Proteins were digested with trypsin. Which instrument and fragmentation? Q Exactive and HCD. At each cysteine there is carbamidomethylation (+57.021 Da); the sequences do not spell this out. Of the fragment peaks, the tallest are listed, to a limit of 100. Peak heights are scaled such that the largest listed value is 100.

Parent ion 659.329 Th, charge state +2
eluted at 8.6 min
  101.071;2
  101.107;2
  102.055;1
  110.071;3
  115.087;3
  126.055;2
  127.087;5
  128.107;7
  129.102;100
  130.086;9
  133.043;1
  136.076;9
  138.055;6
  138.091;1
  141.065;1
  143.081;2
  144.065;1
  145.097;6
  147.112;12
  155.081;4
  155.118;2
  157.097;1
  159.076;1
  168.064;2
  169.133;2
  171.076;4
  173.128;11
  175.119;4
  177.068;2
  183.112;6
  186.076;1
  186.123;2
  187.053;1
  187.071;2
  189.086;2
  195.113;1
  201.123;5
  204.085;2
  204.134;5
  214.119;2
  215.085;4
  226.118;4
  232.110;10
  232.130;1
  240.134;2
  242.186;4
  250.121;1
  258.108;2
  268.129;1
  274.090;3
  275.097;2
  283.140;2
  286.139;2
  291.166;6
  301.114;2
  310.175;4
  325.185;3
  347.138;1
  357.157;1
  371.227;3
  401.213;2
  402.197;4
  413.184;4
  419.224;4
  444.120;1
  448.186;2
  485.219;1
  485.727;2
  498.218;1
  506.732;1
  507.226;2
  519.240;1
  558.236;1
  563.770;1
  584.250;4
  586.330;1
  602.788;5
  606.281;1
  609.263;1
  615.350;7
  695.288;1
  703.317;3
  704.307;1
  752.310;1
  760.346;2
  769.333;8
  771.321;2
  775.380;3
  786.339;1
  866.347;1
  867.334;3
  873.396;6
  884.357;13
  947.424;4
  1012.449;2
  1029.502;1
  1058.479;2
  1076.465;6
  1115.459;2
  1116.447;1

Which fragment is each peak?
147.112 y1+
204.134 y2+
291.166 y3+
419.224 y4+
615.350 y6+
775.380 y7+
947.424 y9+
1076.465 y10+
602.788 y11++
242.186 b2+
371.227 b3+
129.102 y1-H2O+
130.086 y1-NH3+
186.123 y2-H2O+
401.213 y4-H2O+
402.197 y4-NH3+
101.071 imm(Q)
101.107 imm(K)
102.055 imm(E)
133.043 imm(C(cam))

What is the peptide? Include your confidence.
* IKEGDCPVQSGK, probability 99%

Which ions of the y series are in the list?
y1, y2, y3, y4, y6, y7, y9, y10 and y11.

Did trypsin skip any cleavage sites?
The missed-cleavage count is 1, with no cut after K2.

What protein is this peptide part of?
Kininogen-1 (KNG1, P01042), residues 78 to 89.